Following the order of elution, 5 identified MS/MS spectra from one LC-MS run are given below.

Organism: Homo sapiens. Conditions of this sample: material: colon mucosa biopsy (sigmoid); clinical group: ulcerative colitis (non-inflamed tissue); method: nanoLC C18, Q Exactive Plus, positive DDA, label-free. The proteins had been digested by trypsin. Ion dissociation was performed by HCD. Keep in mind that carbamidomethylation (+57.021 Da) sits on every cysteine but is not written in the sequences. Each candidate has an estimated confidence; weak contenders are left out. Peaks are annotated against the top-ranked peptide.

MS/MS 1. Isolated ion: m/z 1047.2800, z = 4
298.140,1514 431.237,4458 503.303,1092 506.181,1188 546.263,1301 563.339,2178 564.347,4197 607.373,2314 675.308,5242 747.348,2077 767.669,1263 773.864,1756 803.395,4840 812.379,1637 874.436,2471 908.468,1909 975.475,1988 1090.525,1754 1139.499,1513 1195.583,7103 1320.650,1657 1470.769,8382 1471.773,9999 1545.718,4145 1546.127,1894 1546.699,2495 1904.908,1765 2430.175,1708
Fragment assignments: int. PEA (298.140); y_4 (431.237); y_5 (546.263); b_5 (563.339); b_5 M+1 (564.347); y_6 (675.308); y_7 (803.395); b_15^2 (812.379); y_8 (874.436); b_8 (908.468); y_9 (975.475); y_10 (1090.525); b_11 (1195.583); y_15 (1545.718); b_37-NH3^2 (1904.908)
Candidate: ARVHVSEEGTEPEAMLQVLGPKPALPAGTEDTAKEDAANR with an M+1 precursor 90%

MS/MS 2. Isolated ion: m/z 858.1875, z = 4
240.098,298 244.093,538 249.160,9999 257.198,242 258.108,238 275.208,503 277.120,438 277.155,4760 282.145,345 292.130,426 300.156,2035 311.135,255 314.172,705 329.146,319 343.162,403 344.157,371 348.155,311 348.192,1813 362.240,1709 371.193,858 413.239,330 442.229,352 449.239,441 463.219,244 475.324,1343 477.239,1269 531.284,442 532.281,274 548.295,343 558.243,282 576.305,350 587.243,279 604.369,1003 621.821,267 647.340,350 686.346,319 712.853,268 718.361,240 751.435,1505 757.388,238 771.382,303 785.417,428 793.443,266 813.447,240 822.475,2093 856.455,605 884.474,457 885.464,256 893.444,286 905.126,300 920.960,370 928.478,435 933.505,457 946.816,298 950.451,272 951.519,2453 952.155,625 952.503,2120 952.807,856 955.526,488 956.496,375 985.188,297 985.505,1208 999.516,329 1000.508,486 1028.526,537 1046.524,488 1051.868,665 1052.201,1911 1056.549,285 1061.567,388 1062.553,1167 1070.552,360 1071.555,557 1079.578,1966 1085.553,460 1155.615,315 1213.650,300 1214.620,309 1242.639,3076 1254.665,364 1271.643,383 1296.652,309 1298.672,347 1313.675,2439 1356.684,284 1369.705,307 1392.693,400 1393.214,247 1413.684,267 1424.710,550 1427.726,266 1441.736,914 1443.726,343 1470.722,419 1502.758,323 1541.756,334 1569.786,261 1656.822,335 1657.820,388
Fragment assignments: int. QE-H2O (240.098); int. DQ (244.093); a_2 (249.160); y_2-H2O (257.198); int. QE (258.108); y_2 (275.208); int. FE (277.120); b_2 (277.155); int. AEV-H2O (282.145); int. YQ (292.130); int. AEV (300.156); int. QEA-H2O (311.135); int. LAE (314.172); int. QEA (329.146); int. VDQ (343.162); int. QSQ (344.157); int. EAF (348.155); b_3 (348.192); y_3 (362.240); int. AEVA (371.193); int. LAEV (413.239); a_4 (449.239); y_4 (475.324); b_4 (477.239); y_9-H2O^2 (531.284); b_5 (576.305); y_5 (604.369); y_10^2 (621.821); b_6 (647.340); y_12-NH3^2 (712.853); y_6 (751.435); b_8-H2O (757.388); y_7 (822.475); y_25^3 (928.478); y_8-H2O (933.505); y_16^2 (950.451); y_8 (951.519); y_26^3 (952.155); y_29^3 (1051.868); y_29^3 M+1 (1052.201); y_18^2 (1056.549); y_9-H2O (1061.567); y_9-NH3 (1062.553); y_9 (1079.578); b_21-H2O^2 (1085.553); y_10 (1242.639); y_11-NH3 (1296.652); y_11 (1313.675); y_24^2 (1356.684); b_26^2 (1413.684); y_12-NH3 (1424.710); y_26^2 (1427.726); y_12 (1441.736); y_28^2 (1541.756); y_13 (1569.786); y_14 (1656.822); y_14 M+1 (1657.820)
Candidate: YLAEVAAGDDKKGIVDQSQQAYQEAFEISKK 99%

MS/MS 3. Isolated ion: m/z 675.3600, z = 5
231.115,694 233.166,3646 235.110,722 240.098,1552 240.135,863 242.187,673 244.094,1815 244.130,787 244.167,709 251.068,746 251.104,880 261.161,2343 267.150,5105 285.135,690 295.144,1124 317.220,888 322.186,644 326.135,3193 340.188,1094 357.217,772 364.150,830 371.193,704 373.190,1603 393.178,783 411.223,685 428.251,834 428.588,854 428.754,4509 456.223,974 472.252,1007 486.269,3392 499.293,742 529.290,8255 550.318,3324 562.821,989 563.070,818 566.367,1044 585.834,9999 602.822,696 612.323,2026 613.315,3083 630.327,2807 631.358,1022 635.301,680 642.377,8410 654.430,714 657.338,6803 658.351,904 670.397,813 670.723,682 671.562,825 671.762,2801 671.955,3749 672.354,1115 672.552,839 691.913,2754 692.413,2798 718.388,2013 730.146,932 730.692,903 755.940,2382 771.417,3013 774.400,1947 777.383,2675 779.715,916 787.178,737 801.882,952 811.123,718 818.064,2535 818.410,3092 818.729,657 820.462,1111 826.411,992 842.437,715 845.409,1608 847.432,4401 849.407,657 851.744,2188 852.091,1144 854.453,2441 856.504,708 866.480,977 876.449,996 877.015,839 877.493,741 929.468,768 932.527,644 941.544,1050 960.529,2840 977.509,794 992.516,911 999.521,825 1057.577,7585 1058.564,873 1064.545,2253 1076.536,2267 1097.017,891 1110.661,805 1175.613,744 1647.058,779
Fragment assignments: b_3-H2O (326.135); int. DLK (357.217); int. QLE (371.193); int. IAKD (428.251); y_11^3 (428.588); y_7^2 (428.754); int. PSRD (456.223); y_8^2 (486.269); int. KQLE (499.293); y_9^2 (550.318); y_10^2 (585.834); y_5-H2O (612.323); y_11^2 (642.377); y_17^3 (670.397); parent-H2O^5 (671.562); parent-H2O^5 M+1 (671.762); y_12^2 (691.913); y_12^2 M+1 (692.413); y_13^2 (755.940); y_14^2 (820.462); b_7-H2O (845.409); y_7 (856.504); y_16-NH3^2 (932.527)
Candidate: EVDLKDYEDQQKQLEQVIAKDLLPSRDR with an M+1 precursor 85%

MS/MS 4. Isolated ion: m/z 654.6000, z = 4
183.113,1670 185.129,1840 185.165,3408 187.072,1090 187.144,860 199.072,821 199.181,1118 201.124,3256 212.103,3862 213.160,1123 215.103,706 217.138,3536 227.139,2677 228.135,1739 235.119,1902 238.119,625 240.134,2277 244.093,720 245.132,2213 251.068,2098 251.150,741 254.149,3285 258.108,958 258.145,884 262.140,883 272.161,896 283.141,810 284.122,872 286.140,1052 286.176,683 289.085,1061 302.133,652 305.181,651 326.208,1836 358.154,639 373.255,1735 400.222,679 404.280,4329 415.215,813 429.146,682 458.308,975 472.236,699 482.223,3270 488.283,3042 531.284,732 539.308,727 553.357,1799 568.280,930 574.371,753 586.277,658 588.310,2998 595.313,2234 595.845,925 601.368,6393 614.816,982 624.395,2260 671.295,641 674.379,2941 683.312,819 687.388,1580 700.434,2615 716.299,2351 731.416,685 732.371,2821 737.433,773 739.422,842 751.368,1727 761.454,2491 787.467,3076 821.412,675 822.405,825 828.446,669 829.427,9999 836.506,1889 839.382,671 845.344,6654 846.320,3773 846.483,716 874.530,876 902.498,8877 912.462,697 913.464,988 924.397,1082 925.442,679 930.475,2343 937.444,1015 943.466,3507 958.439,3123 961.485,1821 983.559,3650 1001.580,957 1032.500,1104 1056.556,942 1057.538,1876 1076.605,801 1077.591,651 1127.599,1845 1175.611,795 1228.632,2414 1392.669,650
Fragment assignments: b_2 (228.135); y_2 (262.140); y_7^2 (415.215); y_8^2 (472.236); y_4 (482.223); y_5 (595.313); y_11^2 (614.816); y_6 (732.371); y_7 (829.427); b_8-H2O (912.462); b_8-H2O M+1 (913.464); y_8-H2O (925.442); b_8 (930.475); y_8 (943.466); y_9 (1056.556); y_10 (1127.599); y_11 (1228.632)
Candidate: INKLMNESLMLVTALNPHIGYDK with an M+1 precursor 90%

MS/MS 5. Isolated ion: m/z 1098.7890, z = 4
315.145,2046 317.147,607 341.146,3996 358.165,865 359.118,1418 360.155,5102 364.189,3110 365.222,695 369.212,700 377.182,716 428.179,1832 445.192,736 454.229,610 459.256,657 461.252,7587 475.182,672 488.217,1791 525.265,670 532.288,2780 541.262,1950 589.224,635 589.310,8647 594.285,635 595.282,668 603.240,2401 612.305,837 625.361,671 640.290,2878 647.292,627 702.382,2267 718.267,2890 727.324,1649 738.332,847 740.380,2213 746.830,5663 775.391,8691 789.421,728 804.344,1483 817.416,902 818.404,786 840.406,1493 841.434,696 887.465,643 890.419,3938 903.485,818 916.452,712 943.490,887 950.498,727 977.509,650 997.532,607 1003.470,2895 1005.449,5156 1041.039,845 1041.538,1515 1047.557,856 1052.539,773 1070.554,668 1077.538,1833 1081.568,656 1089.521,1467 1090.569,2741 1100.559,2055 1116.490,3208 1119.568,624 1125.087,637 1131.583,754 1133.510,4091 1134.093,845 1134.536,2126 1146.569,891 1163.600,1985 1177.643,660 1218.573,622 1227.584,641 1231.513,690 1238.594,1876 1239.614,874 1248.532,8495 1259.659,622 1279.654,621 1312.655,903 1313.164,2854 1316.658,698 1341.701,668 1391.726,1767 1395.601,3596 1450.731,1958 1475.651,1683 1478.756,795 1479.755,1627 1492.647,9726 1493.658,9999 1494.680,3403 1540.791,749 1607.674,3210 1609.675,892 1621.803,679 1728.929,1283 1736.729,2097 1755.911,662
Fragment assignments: int. WQ (315.145); int. PDQ (341.146); int. DQD (359.118); int. DPF (360.155); b_3 (364.189); int. SPDQ (428.179); int. SIED (445.192); int. PDQL (454.229); y_3 (461.252); int. DPFD (475.182); int. PFDQ (488.217); int. PDQLA (525.265); y_4 (532.288); y_5 (589.310); int. PFDQD (603.240); int. PVVSIE (625.361); int. PFDQDD (718.267); y_12^2 (746.830); y_6 (775.391); a_7 (789.421); y_13^2 (804.344); b_7 (817.416); y_7 (890.419); b_9 (1003.470); y_8 (1005.449); y_9-NH3 (1116.490); y_9 (1133.510); y_10-NH3 (1231.513); y_10 (1248.532); y_11 (1395.601); b_25^2 (1450.731); y_12 (1492.647); y_12 M+1 (1493.658); y_13 (1607.674); b_28-NH3^2 (1621.803); y_14 (1736.729)
Candidate: YISPDQLADLYKSFIKDYPVVSIEDPFDQDDWGAWQK 90%